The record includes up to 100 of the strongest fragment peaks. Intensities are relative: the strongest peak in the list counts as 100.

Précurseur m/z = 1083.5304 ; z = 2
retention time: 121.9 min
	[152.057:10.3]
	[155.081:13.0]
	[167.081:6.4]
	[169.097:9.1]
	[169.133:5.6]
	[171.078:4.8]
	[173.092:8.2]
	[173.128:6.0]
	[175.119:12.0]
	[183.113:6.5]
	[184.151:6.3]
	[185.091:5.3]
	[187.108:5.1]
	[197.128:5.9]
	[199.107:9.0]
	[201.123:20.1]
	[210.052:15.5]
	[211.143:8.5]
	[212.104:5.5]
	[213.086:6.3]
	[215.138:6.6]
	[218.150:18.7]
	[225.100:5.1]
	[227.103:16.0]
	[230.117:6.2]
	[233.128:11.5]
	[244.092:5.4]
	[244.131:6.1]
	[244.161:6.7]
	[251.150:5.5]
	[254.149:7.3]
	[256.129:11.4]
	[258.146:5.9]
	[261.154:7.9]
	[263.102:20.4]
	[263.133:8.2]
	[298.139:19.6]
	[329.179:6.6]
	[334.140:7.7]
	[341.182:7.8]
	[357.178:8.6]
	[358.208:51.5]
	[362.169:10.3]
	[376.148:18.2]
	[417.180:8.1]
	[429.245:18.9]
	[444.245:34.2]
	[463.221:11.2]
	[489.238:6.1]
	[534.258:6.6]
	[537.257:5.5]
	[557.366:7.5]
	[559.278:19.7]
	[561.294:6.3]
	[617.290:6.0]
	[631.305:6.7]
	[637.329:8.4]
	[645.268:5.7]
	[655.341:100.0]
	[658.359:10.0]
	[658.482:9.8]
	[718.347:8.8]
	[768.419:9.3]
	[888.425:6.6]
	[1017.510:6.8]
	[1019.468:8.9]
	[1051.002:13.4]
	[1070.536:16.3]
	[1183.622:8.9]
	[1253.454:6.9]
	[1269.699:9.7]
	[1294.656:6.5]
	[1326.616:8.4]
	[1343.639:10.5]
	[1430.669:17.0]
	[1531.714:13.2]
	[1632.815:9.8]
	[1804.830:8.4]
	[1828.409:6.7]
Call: FDVTATTSC[Carbamidomethyl]ISNTLPEAPNK
Confidence: 0.99
Other possibilities: nothing close
Modified residues: carbamidomethylation on C9
Theoretical neutral mass: 2165.0310 Da
Precursor mass error: +7.0 ppm
Matched intensity: 43%
Bonds covered: 14 of 19
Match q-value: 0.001
Source protein: Small ribosomal subunit protein uS9m (mrps-9, P34388)
Residues: 306-325
Organism: Caenorhabditis elegans
Precursor neutral mass: 2165.046 Da
Residues whose order the peaks leave open: F1-D2, S11-T13, P15-E16, N19-K20
Identified fragments: y2 +NK 261.154, y3 +P 358.208, y4 +A 429.245, y6 +PE 655.341, y7 +L 768.419, y10 +SNT 1070.536, y11 +I 1183.622, y12 +C[Carbamidomethyl] 1343.639, y13 +S 1430.669, y14 +T 1531.714, y15 +T 1632.815, b2 +FD 263.102, b3 +V 362.169, b4 +T 463.221, b5 +A 534.258, y2-NH3 244.131, y3-NH3 341.182, y6-H2O 637.329, y12-NH3 1326.616, b6-H2O 617.290, b7-H2O 718.347, int PEA 298.139, int NTL 329.179

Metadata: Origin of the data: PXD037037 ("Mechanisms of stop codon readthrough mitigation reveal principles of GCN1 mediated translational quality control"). Species listed for the study: Caenorhabditis elegans and Homo sapiens. The protein sample was treated with trypsin for digestion. Mass spectrometer: Q Exactive HF. Fragmentation method: HCD.